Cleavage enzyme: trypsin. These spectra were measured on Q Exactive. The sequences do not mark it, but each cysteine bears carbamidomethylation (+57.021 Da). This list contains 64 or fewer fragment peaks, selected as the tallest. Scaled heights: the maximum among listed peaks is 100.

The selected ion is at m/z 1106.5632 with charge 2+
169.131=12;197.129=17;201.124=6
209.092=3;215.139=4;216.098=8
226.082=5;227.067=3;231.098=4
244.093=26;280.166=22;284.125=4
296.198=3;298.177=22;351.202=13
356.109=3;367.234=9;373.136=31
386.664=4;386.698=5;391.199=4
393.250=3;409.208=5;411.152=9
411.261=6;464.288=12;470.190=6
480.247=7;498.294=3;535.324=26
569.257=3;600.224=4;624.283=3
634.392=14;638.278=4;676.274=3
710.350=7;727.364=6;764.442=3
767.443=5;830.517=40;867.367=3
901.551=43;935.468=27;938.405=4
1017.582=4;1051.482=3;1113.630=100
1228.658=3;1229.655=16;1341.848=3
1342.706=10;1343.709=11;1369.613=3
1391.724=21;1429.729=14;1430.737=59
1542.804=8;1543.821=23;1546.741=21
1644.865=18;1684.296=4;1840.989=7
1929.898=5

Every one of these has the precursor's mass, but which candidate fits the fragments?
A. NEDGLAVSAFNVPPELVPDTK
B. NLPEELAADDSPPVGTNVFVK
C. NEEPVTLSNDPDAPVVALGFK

NEEPVTLSNDPDAPVVALGFK, labeled C.

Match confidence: firm
Labelled peaks: 197.129 = int(PV), 201.124 = int(VT), 215.139 = int(TL), 216.098 = a2, 226.082 = b2-18, 227.067 = b2-17, 244.093 = b2, 280.166 = int(PVT-18), 284.125 = int(PDA), 296.198 = int(PVV), 298.177 = int(PVT), 351.202 = y3, 356.109 = b3-17, 367.234 = int(APVV), 373.136 = b3, 411.261 = int(PVTL), 464.288 = y4, 470.190 = b4, 480.247 = int(PDAPV), 498.294 = int(PVTLS), 535.324 = y5, 569.257 = b5, 634.392 = y6, 830.517 = y8, 901.551 = y9, 1113.630 = y11, 1228.658 = y12, 1342.706 = y13, 1343.709 = y13 isotope, 1429.729 = y14, 1542.804 = y15